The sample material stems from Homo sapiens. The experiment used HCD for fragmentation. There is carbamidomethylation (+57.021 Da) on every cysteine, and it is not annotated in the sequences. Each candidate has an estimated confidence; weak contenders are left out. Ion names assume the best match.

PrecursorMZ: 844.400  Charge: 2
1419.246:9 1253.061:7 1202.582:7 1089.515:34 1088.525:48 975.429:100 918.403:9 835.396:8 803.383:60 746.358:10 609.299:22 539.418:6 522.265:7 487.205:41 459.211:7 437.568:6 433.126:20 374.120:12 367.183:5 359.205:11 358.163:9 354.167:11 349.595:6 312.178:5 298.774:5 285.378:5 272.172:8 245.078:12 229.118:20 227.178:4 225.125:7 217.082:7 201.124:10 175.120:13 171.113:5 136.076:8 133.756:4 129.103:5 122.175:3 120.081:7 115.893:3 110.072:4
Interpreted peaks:
175.12: y1
272.17: y2
359.21: y3
522.27: y4
609.30: y5
746.36: y6
803.38: y7
918.40: y8
975.43: y9
1088.53: y10
229.12: b2
358.16: b3
487.21: b4
201.12: a2
459.21: a4
835.40: prec-H2O^2
171.11: int(LG)
217.08: int(DE-CO)
227.18: int(LL)
245.08: int(DE)
374.12: int(DEE)
110.07: immonium H
136.08: immonium Y
Ranking:
1. IDEELLGDGHSYSPR (99%)
PTMs: none
Molecular formula: C72H110N20O27
Calculated monoisotopic mass: 1686.7849 Da
Matched intensity: 74%
Bonds covered: 13 of 14
From protein: Proteasome subunit beta type-4 (PSMB4, P28070)
Location: 117-131
Measured neutral mass: 1686.785 Da